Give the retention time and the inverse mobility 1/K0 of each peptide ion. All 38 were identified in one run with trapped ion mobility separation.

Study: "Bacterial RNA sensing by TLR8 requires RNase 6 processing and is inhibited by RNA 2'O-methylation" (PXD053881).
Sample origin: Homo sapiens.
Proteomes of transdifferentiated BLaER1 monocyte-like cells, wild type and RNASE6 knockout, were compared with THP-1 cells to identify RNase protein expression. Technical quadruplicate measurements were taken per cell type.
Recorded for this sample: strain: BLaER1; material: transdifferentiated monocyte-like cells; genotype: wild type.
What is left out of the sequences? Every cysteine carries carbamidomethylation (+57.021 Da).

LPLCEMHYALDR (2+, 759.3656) RT 54.3 min; 1/K0 = 1.052
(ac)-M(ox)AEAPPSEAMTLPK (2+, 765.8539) RT 68.5 min; 1/K0 = 1.053
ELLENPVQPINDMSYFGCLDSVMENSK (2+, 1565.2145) RT 90.0 min; 1/K0 = 1.488
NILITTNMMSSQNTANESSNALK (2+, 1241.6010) RT 66.0 min; 1/K0 = 1.341
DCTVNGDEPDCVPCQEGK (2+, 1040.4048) RT 27.4 min; 1/K0 = 1.120
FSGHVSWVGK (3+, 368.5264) RT 26.8 min; 1/K0 = 0.755
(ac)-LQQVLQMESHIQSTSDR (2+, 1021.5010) RT 66.7 min; 1/K0 = 1.201
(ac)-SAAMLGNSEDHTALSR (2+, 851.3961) RT 34.5 min; 1/K0 = 1.128
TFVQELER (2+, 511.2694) RT 41.7 min; 1/K0 = 0.867
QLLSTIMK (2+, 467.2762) RT 49.0 min; 1/K0 = 0.823
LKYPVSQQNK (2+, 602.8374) RT 9.7 min; 1/K0 = 0.910
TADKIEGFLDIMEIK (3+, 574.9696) RT 84.2 min; 1/K0 = 0.861
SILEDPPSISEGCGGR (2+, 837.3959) RT 52.0 min; 1/K0 = 1.035
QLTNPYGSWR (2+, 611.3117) RT 43.1 min; 1/K0 = 0.908
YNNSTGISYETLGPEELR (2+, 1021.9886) RT 64.6 min; 1/K0 = 1.151
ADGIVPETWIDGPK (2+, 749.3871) RT 71.2 min; 1/K0 = 0.999
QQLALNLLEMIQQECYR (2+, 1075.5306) RT 90.5 min; 1/K0 = 1.208
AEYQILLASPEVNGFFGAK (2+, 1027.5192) RT 87.0 min; 1/K0 = 1.191
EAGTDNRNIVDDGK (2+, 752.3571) RT 15.6 min; 1/K0 = 1.019
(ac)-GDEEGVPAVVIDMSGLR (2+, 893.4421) RT 86.1 min; 1/K0 = 1.093
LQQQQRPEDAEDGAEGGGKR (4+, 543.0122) RT 7.2 min; 1/K0 = 0.835
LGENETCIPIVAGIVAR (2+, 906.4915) RT 79.3 min; 1/K0 = 1.106
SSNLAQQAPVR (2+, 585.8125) RT 15.8 min; 1/K0 = 0.894
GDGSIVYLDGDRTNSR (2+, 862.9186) RT 25.0 min; 1/K0 = 1.039
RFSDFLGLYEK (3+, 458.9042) RT 68.0 min; 1/K0 = 0.773
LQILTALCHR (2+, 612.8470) RT 54.0 min; 1/K0 = 0.944
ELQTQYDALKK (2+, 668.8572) RT 21.7 min; 1/K0 = 0.963
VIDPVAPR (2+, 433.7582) RT 23.1 min; 1/K0 = 0.781
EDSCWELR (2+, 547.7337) RT 34.3 min; 1/K0 = 0.868
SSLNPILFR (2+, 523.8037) RT 61.1 min; 1/K0 = 0.854
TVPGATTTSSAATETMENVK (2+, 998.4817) RT 42.5 min; 1/K0 = 1.159
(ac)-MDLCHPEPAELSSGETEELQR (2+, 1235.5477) RT 68.1 min; 1/K0 = 1.279
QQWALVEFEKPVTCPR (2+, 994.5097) RT 67.8 min; 1/K0 = 1.212
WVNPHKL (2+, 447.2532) RT 16.4 min; 1/K0 = 0.805
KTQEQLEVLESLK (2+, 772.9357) RT 52.4 min; 1/K0 = 1.062
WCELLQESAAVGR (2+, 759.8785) RT 62.6 min; 1/K0 = 1.008
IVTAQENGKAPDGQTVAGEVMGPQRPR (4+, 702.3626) RT 41.4 min; 1/K0 = 1.006
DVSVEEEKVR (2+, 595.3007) RT 13.9 min; 1/K0 = 0.913